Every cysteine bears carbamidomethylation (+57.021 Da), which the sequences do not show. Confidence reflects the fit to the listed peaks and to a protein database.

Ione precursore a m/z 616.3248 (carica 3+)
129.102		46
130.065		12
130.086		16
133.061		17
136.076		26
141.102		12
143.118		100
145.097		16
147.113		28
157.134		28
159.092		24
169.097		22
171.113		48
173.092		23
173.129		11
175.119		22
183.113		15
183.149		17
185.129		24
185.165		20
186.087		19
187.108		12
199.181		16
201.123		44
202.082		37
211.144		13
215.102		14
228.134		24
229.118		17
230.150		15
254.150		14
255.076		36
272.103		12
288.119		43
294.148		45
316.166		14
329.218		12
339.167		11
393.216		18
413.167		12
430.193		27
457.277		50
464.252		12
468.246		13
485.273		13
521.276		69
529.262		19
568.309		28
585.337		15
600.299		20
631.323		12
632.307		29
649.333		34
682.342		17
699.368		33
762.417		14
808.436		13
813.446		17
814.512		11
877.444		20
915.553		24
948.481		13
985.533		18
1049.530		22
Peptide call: AVSNLDVVTADIQGAVM[+15.9949]K (confident)
Chemical formula: C78H135N21O28S | Precursor error: +1.1 ppm | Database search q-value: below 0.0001 | Measured neutral mass: 1845.953 Da
Fragment assignments:
147.113  y(1)+
294.148  y(2)+
393.216  y(3)+
464.252  y(4)+
521.276  y(5)+
649.333  y(6)+
762.417  y(7)+
877.444  y(8)+
948.481  y(9)+
1049.530  y(10)+
171.113  b(2)+
485.273  b(5)+
600.299  b(6)+
699.368  b(7)+
129.102  y(1)-H2O+
130.086  y(1)-NH3+
329.218  y(3)-CH4SO+
585.337  y(6)-CH4SO+
632.307  y(6)-NH3+
813.446  y(8)-CH4SO+
985.533  y(10)-CH4SO+
468.246  b(5)-NH3+
682.342  b(7)-NH3+
143.118  a(2)+
230.150  a(3)+
457.277  a(5)+
228.134  internal-GAV
288.119  internal-TAD
430.193  internal-SNLD

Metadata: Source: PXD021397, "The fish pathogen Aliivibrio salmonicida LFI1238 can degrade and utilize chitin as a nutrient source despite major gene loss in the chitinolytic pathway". The sample was obtained from Aliivibrio salmonicida LFI1238. Experimental condition: strain: LFI1238; medium: minimal medium with 1% beta-chitin as sole carbon source; time: mid-exponential phase. Peptides were produced with trypsin as the protease. These are HCD spectra acquired on Q Exactive.